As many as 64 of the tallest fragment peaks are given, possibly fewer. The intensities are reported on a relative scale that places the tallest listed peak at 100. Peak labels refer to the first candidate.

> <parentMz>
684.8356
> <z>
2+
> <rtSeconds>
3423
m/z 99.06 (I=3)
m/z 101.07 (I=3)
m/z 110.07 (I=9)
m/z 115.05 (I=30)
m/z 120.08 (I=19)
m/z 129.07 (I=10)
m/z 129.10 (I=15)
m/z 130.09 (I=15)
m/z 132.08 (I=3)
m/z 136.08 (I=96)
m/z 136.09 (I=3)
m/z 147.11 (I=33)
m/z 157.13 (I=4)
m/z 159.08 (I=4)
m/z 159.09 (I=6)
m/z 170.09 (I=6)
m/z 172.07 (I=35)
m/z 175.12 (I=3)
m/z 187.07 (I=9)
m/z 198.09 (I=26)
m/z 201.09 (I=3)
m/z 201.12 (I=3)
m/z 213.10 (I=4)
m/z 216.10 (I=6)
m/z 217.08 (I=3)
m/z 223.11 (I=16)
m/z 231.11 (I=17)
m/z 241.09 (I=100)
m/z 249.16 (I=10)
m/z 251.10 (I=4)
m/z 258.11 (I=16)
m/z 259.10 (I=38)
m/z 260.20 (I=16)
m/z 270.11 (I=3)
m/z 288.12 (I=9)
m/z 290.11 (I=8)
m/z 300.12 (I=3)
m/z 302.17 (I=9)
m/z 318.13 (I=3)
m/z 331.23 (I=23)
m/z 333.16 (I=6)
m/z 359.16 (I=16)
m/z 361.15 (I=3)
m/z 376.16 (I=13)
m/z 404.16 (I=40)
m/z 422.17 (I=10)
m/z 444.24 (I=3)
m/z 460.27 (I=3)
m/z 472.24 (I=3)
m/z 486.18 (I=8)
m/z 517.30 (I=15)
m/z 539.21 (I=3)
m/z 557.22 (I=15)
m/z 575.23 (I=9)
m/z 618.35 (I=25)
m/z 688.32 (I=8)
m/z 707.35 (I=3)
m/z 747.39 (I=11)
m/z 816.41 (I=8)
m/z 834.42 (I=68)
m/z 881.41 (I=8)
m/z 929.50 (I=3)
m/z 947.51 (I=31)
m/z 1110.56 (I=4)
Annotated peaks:
y1 +K 147.11
y2 +I 260.20
y3 +A 331.23
y4 +E 460.27
y5 +G 517.30
y6 +T 618.35
y7 +E 747.39
y8 +S 834.42
y9 +L 947.51
y10 +Y 1110.56
b1 +(+43.01)-A 115.05
b2 +G 172.07
b3 +S 259.10
b4 +Y 422.17
y1-H2O 129.10
y1-NH3 130.09
y8-H2O 816.41
y9-H2O 929.50
b3-H2O 241.09
b4-H2O 404.16
a3 231.11
internal TG 159.08
internal GE 187.07
internal EA 201.09
internal LS 201.12
internal SE 217.08
internal SY-CO 223.11
internal SY 251.10
internal GEA 258.11
internal ETG-H2O 270.11
internal ETG 288.12
internal SET-H2O 300.12
internal SET 318.13
internal TGEA 359.16
immonium Y 136.08
Proposed sequence: (+43.01)-AGSYLSETGEAIK
Probability correct: 90%
PTMs: carbamylation on the N-terminus; Mass error: -0.2 ppm; Bonds covered: 12 of 12; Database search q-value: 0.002; Measured neutral mass: 1367.657 Da

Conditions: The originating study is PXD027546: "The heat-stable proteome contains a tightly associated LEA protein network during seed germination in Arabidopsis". This one is from Arabidopsis thaliana. Conditions of this sample: strain: Col-0; genotype: wild type; extract: heat-stable protein fraction. Digestion was done with trypsin. The mass spectrometer used was Q Exactive HF, with HCD as the fragmentation method.